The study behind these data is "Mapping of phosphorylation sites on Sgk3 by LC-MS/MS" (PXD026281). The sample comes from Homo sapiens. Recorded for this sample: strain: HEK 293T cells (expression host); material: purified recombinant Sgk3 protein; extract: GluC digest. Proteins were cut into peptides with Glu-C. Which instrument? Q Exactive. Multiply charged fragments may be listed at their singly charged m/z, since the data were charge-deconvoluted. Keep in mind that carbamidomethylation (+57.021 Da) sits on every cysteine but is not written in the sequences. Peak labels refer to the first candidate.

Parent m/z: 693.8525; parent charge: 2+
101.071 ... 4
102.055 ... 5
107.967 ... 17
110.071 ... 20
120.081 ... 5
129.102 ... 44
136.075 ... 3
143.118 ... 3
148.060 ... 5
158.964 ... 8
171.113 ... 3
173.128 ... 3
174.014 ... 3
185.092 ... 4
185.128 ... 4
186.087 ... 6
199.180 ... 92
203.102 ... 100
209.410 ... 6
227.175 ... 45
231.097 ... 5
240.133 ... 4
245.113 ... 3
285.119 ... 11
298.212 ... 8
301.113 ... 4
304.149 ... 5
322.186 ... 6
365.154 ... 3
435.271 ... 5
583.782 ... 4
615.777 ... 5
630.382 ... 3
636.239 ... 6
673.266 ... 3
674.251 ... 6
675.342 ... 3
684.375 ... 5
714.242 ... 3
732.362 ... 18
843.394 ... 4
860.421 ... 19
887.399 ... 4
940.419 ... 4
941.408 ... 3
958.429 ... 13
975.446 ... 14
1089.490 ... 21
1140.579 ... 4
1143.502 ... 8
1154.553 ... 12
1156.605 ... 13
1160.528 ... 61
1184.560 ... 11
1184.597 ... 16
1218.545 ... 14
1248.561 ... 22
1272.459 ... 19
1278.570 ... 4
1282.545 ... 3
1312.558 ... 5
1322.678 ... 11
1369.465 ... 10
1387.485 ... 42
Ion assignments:
- 101.071: imm(Q)
- 185.092: y2-18
- 185.128: int IA
- 186.087: int AN
- 199.180: a2
- 203.102: y2
- 227.175: b2
- 298.212: b3
- 301.113: int AND
- 304.149: y3
- 675.342: y6
- 732.362: y7
- 843.394: y8-17
- 860.421: y8
- 958.429: y9-17
- 975.446: y9
- 1089.490: y10
- 1143.502: y11-17
- 1156.605: a11
- 1160.528: y11
- 1184.597: b11
Peptide call: IIANDQGNRTTPS (low, 50%); alternatively ILANDQGNRTTPS (low, 50%)
These differ only by I and L, which have the same mass.
Measured neutral mass: 1385.690 Da